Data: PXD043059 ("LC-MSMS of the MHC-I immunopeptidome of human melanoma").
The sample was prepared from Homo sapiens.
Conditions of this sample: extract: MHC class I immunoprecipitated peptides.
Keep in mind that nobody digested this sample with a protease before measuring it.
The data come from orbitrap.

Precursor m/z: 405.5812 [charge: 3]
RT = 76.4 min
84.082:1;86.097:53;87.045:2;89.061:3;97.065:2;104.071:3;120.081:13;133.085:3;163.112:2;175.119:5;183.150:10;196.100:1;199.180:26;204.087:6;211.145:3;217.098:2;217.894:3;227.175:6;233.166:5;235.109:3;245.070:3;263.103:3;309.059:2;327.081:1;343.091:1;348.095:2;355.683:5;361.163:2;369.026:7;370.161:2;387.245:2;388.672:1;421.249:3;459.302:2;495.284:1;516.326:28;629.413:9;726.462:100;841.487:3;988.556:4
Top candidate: LLFDPLGGVKR, 0.99
PTMs: none
Formula: C57H95N15O14
Calculated mass: 1213.7183 Da
Share of listed intensity explained: 82%
Cleavages seen: 7 of 10
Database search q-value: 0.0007
Taxon: Homo sapiens
Precursor neutral mass: 1213.722 Da
Annotated peaks:
84.082,K-NH3 immonium
86.097,L/I immonium
120.081,F immonium
175.119,y1
183.150,PL-CO internal
199.180,a2
211.145,PL internal
227.175,b2
235.109,FD-CO internal
263.103,FD internal
421.249,y8++
459.302,y4
516.326,y5
629.413,y6
726.462,y7
841.487,y8
988.556,y9